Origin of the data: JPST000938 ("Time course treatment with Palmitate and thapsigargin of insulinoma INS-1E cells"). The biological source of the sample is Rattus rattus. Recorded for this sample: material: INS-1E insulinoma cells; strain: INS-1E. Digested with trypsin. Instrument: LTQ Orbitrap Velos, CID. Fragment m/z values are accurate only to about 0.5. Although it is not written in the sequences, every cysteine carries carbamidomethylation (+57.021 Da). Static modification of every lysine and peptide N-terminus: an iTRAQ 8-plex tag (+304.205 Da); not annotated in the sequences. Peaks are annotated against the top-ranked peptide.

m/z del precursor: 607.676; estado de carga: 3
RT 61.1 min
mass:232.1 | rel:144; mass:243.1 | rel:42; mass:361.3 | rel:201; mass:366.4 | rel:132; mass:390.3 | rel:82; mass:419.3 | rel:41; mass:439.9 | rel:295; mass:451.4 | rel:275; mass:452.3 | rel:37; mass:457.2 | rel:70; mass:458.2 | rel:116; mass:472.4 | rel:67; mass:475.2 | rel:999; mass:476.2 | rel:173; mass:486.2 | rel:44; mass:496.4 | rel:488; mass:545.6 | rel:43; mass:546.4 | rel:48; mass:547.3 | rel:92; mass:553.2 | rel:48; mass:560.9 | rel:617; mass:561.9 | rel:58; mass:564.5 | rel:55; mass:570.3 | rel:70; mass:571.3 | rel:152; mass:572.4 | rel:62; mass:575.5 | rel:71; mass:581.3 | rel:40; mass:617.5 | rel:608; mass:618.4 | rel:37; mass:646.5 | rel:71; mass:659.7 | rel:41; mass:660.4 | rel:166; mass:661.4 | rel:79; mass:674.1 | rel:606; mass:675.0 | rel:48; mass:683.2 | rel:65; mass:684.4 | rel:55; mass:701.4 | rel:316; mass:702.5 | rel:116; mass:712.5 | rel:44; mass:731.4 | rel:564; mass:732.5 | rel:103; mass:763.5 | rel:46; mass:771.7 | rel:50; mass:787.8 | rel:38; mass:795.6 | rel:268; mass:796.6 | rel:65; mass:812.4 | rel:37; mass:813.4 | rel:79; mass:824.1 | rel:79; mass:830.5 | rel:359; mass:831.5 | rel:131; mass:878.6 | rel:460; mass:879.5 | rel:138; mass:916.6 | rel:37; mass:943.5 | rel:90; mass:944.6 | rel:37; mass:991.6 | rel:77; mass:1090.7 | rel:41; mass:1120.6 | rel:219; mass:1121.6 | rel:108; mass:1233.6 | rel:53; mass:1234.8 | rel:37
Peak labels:
232.1 y2
361.3 y3
366.4 b5 2+
419.3 b1
439.9 b6 2+
457.2 y4-H2O
458.2 y4-NH3
475.2 y4
476.2 y4 isotope
496.4 b7 2+
547.3 b3
560.9 b8 2+
570.3 y5-H2O
571.3 y5-NH3
581.3 y10 2+
617.5 b9 2+
660.4 b4
661.4 b4 isotope
674.1 b10 2+
701.4 y6
702.5 y6 isotope
731.4 b5 or b11 2+
795.6 b12 2+
813.4 y7-NH3
824.1 b13 2+
830.5 y7
831.5 y7 isotope
878.6 b6
879.5 b6 isotope
943.5 y8
944.6 y8 isotope
991.6 b7
1090.7 y9
1120.6 b8
1121.6 b8 isotope
1233.6 b9
1234.8 b9 isotope
Suggested sequence: NAGLAFIELINEGR
Est. probability: 99%
Chemical formula: C74[13C]7H133N22[15N]O24
Monoisotopic mass: 1820.0099 Da
Share of listed intensity explained: 83%
Bond coverage: 12 of 13
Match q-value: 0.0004
Precursor neutral mass: 1820.006 Da